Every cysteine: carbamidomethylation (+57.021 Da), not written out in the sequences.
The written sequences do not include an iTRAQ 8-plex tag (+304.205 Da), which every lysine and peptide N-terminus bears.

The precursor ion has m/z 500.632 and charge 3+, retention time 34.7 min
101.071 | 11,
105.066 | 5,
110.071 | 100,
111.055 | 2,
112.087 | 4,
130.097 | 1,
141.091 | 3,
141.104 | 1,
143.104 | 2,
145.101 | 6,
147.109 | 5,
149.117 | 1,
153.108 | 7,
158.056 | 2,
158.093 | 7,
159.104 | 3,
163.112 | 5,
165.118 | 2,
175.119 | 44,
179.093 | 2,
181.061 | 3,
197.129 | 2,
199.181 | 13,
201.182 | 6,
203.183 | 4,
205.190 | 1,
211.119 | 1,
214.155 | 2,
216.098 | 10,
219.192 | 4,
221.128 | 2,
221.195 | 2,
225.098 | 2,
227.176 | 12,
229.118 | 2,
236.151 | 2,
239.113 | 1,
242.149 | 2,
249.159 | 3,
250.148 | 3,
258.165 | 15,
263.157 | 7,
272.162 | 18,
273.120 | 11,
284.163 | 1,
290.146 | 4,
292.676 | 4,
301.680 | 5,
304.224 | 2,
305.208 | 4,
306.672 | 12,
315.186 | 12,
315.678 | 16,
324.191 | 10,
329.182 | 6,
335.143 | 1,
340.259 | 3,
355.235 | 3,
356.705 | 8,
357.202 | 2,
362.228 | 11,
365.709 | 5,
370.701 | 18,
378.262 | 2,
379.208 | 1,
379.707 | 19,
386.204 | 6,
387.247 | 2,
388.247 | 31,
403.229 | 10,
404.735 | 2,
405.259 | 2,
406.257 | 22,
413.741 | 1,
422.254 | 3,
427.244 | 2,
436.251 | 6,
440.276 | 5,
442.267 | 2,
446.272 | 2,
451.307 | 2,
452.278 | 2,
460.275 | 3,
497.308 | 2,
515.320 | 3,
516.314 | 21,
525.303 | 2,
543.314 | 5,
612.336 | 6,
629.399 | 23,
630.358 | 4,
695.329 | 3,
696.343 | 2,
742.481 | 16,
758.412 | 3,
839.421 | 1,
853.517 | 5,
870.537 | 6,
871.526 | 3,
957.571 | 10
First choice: THSQLIIIDR
Match probability: 0.99
Close rivals: none close
PTMs: only the fixed ones | Elemental formula: C59[13C]7H114N19[15N]O19 | Cleavages seen: 9 of 9 | Protein match: Syntaxin binding protein 3 (STXBP3, A0A452EAT9) | Position in protein: 232-241 | Observed mass: 1498.874 Da
Assigned peaks: [(175.119, "y1"), (290.146, "y2"), (403.229, "y3"), (516.314, "y4"), (629.399, "y5"), (742.481, "y6"), (870.537, "y7"), (957.571, "y8"), (406.257, "b1"), (543.314, "b2"), (272.162, "b2²⁺"), (630.358, "b3"), (315.678, "b3²⁺"), (758.412, "b4"), (379.707, "b4²⁺"), (436.251, "b5²⁺"), (158.093, "y1-NH3"), (273.120, "y2-NH3"), (386.204, "y3-NH3"), (250.148, "y4-NH3²⁺"), (853.517, "y7-NH3"), (525.303, "b2-H2O"), (263.157, "b2-H2O²⁺"), (612.336, "b3-H2O"), (306.672, "b3-H2O²⁺"), (370.701, "b4-H2O²⁺"), (427.244, "b5-H2O²⁺"), (378.262, "a1"), (515.320, "a2"), (199.181, "int. LI-CO"), (214.155, "int. QL-CO"), (216.098, "int. SQ"), (225.098, "int. HS"), (227.176, "int. LI"), (229.118, "int. ID"), (242.149, "int. QL"), (329.182, "int. SQL"), (340.259, "int. LII"), (355.235, "int. QLI"), (442.267, "int. SQLI"), (101.071, "Imm-Q"), (110.071, "Imm-H"), (112.087, "Imm-R-NH3")]

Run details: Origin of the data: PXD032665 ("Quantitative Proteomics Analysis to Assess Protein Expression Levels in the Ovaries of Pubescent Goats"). The analysed material came from Capra hircus. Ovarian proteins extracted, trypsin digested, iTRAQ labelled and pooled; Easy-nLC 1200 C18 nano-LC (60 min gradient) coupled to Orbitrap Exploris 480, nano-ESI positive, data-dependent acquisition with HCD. Digest: trypsin.